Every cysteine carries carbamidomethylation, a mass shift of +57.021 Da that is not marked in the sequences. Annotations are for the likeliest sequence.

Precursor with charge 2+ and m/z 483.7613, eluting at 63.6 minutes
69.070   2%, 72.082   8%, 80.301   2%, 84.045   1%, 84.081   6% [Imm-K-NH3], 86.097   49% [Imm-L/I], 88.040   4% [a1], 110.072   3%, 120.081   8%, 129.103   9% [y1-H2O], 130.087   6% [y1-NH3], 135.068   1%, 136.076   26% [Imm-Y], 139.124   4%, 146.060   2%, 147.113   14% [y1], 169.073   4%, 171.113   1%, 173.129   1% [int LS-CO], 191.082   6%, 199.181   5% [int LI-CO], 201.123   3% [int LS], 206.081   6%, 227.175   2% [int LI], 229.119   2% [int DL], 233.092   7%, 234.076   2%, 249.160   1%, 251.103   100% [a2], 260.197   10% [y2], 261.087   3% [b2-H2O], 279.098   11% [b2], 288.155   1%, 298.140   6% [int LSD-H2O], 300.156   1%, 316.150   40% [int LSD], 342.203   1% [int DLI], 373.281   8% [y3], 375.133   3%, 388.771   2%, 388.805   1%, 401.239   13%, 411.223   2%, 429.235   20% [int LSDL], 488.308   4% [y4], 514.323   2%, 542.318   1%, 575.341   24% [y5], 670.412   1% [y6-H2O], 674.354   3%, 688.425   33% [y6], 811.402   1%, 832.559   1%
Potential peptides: {"DYLSDLIK": "99%"}
PTMs: none
Molecular formula: C44H71N9O15
Share of listed intensity explained: 81%
Backbone bonds with an ion: 6 of 7
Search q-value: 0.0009
Protein match: Dipeptidase (FUT82_00965, A0A0B7H1H7)
Residues: 460-467
Observed mass: 965.508 Da
Residues the ladder does not order: D1-Y2

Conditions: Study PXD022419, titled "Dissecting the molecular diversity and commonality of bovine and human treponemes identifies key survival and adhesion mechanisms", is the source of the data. Experimental condition: organism: Treponema phagedenis; material: cell pellet. Digestion of the proteins employed trypsin. MS used: Q Exactive.